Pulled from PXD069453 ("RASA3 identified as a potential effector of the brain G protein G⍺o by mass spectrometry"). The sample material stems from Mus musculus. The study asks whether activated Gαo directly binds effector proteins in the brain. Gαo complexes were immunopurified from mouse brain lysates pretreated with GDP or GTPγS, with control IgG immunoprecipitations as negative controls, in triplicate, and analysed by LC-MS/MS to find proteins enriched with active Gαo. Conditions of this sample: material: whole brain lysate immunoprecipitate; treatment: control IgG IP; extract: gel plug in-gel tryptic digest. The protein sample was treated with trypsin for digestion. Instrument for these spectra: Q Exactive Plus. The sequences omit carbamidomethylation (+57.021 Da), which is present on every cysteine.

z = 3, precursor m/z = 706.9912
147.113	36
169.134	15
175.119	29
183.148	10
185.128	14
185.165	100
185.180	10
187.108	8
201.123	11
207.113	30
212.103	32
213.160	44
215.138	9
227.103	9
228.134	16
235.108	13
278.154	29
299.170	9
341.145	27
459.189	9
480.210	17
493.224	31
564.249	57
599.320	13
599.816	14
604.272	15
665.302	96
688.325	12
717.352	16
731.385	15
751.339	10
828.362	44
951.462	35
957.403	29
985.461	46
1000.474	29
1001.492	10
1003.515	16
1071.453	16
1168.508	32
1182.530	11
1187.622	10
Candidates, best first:
  AYIKDCVTPNEYTAACSR [0.99]
Modifications: only the fixed ones
Precursor error: +0.4 ppm
Backbone bonds with an ion: 10 of 17
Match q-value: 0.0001
Protein: Vacuolar protein sorting-associated protein 28 homolog (Vps28, Q9D1C8)
Protein's organism: Mus musculus
Residues the ladder does not order: A1-Y2, I3-C6, V7-T8, A15-S17
Fragment annotation: 175.119 (y1), 493.224 (y4), 564.249 (y5), 665.302 (y6), 828.362 (y7), 957.403 (y8), 1071.453 (y9), 1168.508 (y10), 235.108 (b2), 751.339 (b6), 951.462 (b8), 207.113 (a2), 201.123 (internal VT), 212.103 (internal PN), 341.145 (internal PNE)